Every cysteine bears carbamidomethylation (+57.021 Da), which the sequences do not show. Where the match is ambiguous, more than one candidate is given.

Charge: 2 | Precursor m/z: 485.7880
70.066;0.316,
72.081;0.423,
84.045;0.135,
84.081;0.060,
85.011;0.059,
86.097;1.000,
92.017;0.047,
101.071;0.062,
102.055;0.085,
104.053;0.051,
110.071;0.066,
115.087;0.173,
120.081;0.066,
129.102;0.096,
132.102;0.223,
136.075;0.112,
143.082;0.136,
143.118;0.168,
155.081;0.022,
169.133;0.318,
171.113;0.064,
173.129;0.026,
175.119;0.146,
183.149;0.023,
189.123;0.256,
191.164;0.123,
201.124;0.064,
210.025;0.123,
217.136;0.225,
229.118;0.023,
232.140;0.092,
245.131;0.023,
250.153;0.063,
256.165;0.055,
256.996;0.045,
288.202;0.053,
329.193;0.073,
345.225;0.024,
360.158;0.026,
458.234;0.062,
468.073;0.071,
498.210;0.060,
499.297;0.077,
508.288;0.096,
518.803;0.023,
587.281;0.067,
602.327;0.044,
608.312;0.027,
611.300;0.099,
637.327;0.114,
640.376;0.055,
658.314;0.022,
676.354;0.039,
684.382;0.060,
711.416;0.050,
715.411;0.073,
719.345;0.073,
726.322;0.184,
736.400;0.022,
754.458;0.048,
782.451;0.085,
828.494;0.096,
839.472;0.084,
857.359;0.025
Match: AALLRDAAGL, probability 0.99
Chemical formula: C42H75N13O13; Matched intensity: 36%; Bonds covered: 7 of 9; Protein match: S-adenosylmethionine synthase (metK, Q9I5Z0); Species: Pseudomonas aeruginosa; Residues whose order the peaks leave open: R5-D6
Peak annotations: 86.10 (imm L/I), 115.09 (a2), 132.10 (y1), 143.08 (b2), 171.11 (y2-18), 189.12 (y2), 256.17 (b3), 602.33 (y6), 640.38 (b6), 711.42 (b7), 715.41 (y7), 754.46 (a8), 782.45 (b8), 828.49 (y8), 839.47 (b9)

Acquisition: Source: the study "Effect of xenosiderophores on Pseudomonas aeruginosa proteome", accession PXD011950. Source species: Pseudomonas aeruginosa PAO1. The sample: strain: PAO1; material: cell lysate; medium: iron-starvation medium. Protein cleavage by trypsin. Spectra were acquired on Q Exactive.